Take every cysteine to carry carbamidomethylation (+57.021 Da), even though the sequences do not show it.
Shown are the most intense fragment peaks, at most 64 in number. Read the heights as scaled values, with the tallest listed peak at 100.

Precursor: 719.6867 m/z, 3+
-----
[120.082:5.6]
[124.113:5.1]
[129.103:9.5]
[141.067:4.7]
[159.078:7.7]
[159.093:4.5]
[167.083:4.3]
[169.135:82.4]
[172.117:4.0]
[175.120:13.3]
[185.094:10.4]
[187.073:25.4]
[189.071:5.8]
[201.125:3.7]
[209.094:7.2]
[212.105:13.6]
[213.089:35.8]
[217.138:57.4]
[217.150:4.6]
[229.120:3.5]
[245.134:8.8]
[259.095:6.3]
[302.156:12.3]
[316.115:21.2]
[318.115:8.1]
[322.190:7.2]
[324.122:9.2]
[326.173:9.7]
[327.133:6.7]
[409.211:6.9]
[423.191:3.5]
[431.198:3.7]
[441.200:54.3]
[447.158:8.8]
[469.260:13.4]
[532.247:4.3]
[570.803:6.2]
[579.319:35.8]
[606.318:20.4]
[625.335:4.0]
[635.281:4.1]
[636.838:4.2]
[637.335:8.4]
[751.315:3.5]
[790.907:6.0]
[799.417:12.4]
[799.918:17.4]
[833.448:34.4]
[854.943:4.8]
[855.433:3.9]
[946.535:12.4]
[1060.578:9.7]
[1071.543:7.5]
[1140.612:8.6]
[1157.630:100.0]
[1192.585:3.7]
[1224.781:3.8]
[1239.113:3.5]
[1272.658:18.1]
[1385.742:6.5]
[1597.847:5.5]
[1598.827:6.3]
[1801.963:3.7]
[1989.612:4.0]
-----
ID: LMGEEPDLDPNINLHFFR 99%
PTMs: none; Mass error: +1.0 ppm; Bond coverage: 14 of 17; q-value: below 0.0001; Protein: ubiquitinyl hydrolase 1 (LOC113492721, A0A7E5VD15); Residues: 711-728; Taxon: Trichoplusia ni; Precursor neutral mass: 2156.038 Da; Order taken from the database: L1-M2, P6-D7, N13-L14
Explained peaks:
  1157.63 y9
  217.14 a2
  441.20 int(PDLD)
  213.09 int(PD)
  579.32 y9^2
  833.45 y6
  187.07 int(GE)
  316.12 int(GEE)
  606.32 y4
  1272.66 y10
  799.92 y13^2+i
  212.11 int(PN)
  469.26 y3
  175.12 y1
  799.42 y13^2
  946.54 y7
  302.16 b3
  185.09 int(PD-CO)
  326.17 int(PDL)
  1060.58 y8
  447.16 int(MGEE)
  245.13 b2
  1140.61 y9-NH3
  318.12 int(MGE)
  159.08 int(GE-CO)
  322.19 y2
  327.13 int(DPN)
  1385.74 y11
  259.10 int(EE)
  570.80 y9-NH3^2
  790.91 y13-NH3^2
  189.07 int(MG)
  120.08 imm. F
  636.84 y10^2
  431.20 b4
  201.13 int(DL-CO)
  229.12 int(DL)

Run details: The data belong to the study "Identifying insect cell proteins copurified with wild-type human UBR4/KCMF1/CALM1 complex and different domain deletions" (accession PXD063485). Source species: Trichoplusia ni. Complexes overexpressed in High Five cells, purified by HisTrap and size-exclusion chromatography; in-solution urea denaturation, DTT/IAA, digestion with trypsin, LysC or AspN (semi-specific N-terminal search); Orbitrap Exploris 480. Sample conditions: strain: High Five cells; material: purified recombinant human UBR4/KCMF1/CALM1 complex with copurified insect proteins; extract: HisTrap affinity and size-exclusion purification. The digestion used trypsin. Mass spectrometer Orbitrap Exploris 480, fragmentation HCD.